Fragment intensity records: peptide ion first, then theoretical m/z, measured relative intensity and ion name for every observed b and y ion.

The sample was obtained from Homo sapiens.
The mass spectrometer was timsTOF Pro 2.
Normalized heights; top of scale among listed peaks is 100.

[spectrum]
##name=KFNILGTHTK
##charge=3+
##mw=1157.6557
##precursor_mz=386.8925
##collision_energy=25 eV
m/z	I (%)	Ion
385.22	49.3	y3+
385.23	62.4	y7++
390.21	100.0	b3+
486.27	40.3	y4+
503.30	54.5	b4+
543.29	28.6	y5+
616.38	27.3	b5+
883.50	29.9	y8+

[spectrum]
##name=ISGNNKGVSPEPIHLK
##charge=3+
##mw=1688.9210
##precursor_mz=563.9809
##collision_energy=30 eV
m/z	I (%)	Ion
397.26	53.6	y3+
486.23	29.1	b5+
510.34	46.4	y4+
542.28	30.0	b11++
602.86	45.5	y11++
607.39	47.3	y5+
614.33	30.0	b6+
671.35	33.6	b7+
736.44	54.5	y6+
745.41	35.4	y14++
770.42	30.0	b8+
788.93	9.1	y15++
833.49	10.9	y7+
920.52	100.0	y8+
1019.59	23.6	y9+
1076.61	49.1	y10+

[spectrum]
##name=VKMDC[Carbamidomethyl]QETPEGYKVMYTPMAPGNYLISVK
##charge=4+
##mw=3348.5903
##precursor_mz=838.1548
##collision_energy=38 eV
m/z	I (%)	Ion
446.30	23.5	y4+
495.78	100.0	y9++
496.71	20.9	b8++
531.30	34.8	y10++
893.51	53.0	y8+
980.44	8.7	b16++
990.56	29.6	y9+
992.42	69.6	b8+
1061.60	45.2	y10+
1145.01	30.4	b19++
1180.53	33.0	b20++
1289.69	21.7	y12+

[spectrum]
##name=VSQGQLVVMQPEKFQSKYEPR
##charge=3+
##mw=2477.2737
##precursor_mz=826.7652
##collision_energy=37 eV
m/z	I (%)	Ion
272.17	44.6	y2+
372.19	87.1	b4+
500.25	33.7	b5+
527.77	50.5	y8++
564.28	65.3	y4+
591.82	24.8	y9++
613.33	20.8	b6+
656.34	27.7	y10++
704.86	72.3	y11++
712.40	19.8	b7+
768.89	80.2	y12++
779.40	10.9	y6+
811.47	68.3	b8+
834.41	29.7	y13++
850.45	66.4	b15++
883.95	67.3	y14++
933.48	60.4	y15++
942.51	11.9	b9+
990.02	94.0	y16++
1054.05	23.8	y17++
1054.53	68.3	y8+
1082.56	22.8	y18++
1146.59	99.0	y19++
1182.63	23.8	y9+
1190.11	100.0	y20++
1408.72	45.6	y11+
1667.82	10.9	y13+

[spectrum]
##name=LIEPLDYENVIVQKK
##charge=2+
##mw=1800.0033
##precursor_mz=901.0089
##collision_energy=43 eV
m/z	I (%)	Ion
227.18	41.9	b2+
403.27	100.0	y3+
502.33	39.2	y4+
615.42	29.7	y5+
973.49	70.3	b8+
1348.75	14.9	y11+
1445.80	44.6	y12+

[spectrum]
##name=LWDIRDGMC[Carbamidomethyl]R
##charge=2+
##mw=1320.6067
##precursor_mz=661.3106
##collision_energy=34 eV
m/z	I (%)	Ion
415.20	53.4	b3+
523.21	73.9	y4+
638.24	30.7	y5+
684.38	45.5	b5+
794.34	50.0	y6+
799.41	100.0	b6+

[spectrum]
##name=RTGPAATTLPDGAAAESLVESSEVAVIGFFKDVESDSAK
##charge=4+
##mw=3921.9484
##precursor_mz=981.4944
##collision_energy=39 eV
m/z	I (%)	Ion
258.16	80.2	b2+
305.18	12.1	y3+
435.25	30.8	b9++
483.27	27.5	b5+
554.30	60.4	b6+
563.27	48.3	y10++
569.80	26.4	b12++
605.31	26.4	b13++
636.28	40.6	y6+
640.83	58.3	b14++
655.35	28.6	b7+
676.35	100.0	b15++
721.86	63.7	y13++
740.87	27.5	b16++
756.40	24.2	b8+
771.40	61.5	y14++
784.39	39.6	b17++
806.91	50.5	y15++
840.93	46.1	b18++
850.38	67.0	y8+
856.45	26.4	y16++
869.48	67.0	b9+
890.47	30.8	b19++
920.97	11.0	y17++
964.49	78.0	y18++
978.47	23.1	y9+
1008.00	38.5	y19++
1072.52	63.7	y20++
1106.54	67.0	b23++
1122.06	72.5	y21++
1138.59	31.9	b12+
1178.60	38.5	y22++
1209.62	11.0	b13+
1222.12	54.9	y23++
1280.66	14.3	b14+
1286.64	51.7	y24++
1322.16	34.1	y25++
1329.63	54.9	y12+
1351.70	28.6	b15+
1357.67	12.1	y26++
1442.72	12.1	y13+
1479.22	11.0	y29++
1527.74	33.0	y30++
1541.78	25.3	y14+

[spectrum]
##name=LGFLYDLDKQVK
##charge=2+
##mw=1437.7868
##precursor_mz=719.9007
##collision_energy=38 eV
m/z	I (%)	Ion
318.18	18.0	b3+
374.24	85.3	y3+
431.27	75.4	b4+
502.33	90.2	y4+
617.36	41.0	y5+
730.45	55.8	y6+
845.47	100.0	y7+
1008.54	75.4	y8+
1121.62	88.5	y9+
1268.69	42.6	y10+

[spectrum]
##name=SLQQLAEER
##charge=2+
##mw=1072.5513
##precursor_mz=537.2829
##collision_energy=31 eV
m/z	I (%)	Ion
304.16	31.8	y2+
329.18	20.0	b3+
433.20	60.6	y3+
457.24	34.7	b4+
504.24	94.1	y4+
570.32	64.7	b5+
617.33	100.0	y5+
745.38	100.0	y6+
873.44	34.1	y7+